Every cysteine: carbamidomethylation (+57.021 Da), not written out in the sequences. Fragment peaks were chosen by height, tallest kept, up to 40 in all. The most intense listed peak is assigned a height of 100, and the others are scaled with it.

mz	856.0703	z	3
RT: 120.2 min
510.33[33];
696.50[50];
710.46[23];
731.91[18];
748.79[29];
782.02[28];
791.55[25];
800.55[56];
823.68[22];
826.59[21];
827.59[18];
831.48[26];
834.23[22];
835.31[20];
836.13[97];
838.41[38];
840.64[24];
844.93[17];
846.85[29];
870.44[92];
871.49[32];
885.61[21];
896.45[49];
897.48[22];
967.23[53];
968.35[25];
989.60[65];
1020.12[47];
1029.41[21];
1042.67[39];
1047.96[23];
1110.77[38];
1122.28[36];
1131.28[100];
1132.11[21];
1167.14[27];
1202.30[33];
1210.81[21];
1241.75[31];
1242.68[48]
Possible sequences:
1. AYAPSGSYVACGGLDNICSIYSLK | good
PTMs: only the fixed ones
Formula: C112H172N28O37S2
Matched intensity: 51%
Cleavages seen: 10 of 23
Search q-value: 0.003
From protein: Guanine nucleotide-binding protein subunit beta (CGI_10019080, K1PWZ3)
Protein positions: 105-128
Protein's organism: Magallana gigas
Peptide ends: one end was not made by the enzyme
Peak annotations:
* 510.33 = y4
* 710.46 = y6
* 791.55 = y14-H2O^2
* 800.55 = y14^2
* 836.13 = y15^2
* 870.44 = y7
* 871.49 = y7 M+1
* 885.61 = y16^2
* 896.45 = b9
* 897.48 = b9 M+1
* 967.23 = y17^2
* 1020.12 = b20-H2O^2
* 1029.41 = b20^2
* 1110.77 = b21^2
* 1131.28 = y21^2
* 1210.81 = b23^2

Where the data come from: This sample is of Magallana gigas origin. Conditions of this sample: material: gill mitochondria; extract: phosphoprotein-enriched mitochondrial proteins. Digestion was done with trypsin. Fragmentation was done with CID. Low-resolution MS/MS; allow 0.5 m/z on fragment masses.